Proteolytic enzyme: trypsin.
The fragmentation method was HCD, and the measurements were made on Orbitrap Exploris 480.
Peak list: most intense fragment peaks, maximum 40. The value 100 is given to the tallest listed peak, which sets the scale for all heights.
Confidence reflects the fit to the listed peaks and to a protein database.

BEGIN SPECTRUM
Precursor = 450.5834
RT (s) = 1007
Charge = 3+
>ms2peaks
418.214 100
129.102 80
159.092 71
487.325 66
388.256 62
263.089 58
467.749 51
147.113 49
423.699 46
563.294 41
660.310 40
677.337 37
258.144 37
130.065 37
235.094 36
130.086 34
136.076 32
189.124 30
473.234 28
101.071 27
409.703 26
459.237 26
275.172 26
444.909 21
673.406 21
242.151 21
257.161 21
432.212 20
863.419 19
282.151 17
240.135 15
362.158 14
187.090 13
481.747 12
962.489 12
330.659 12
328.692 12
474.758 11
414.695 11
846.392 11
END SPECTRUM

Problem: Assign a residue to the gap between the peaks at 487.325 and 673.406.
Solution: The separation is 186.081, consistent with tryptophan (W) at residue mass 186.079.

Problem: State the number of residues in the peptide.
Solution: It has 10 residues.

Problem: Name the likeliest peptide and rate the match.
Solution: RKYDNWVLQK (high)

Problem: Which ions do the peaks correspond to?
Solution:
mz,ion
147.11,y1
275.17,y2
388.26,y3
487.33,y4
673.41,y5
563.29,b4
282.15,b4²⁺
677.34,b5
863.42,b6
432.21,b6²⁺
962.49,b7
481.75,b7²⁺
129.10,y1-H2O
130.09,y1-NH3
257.16,y2-H2O
258.14,y2-NH3
328.69,y5-NH3²⁺
660.31,b5-NH3
330.66,b5-NH3²⁺
846.39,b6-NH3
423.70,b6-NH3²⁺
473.23,b7-NH3²⁺
444.91,precursor-NH3³⁺
242.15,internal-LQ
101.07,imm(Q)
136.08,imm(Y)
159.09,imm(W)

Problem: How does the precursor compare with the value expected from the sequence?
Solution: Compared with the calculated m/z (450.5823), the error amounts to +2.4 ppm.

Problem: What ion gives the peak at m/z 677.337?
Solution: The ion at m/z 677.337 is b5, corresponding to the first 5 residues (RKYDN), charge 1+.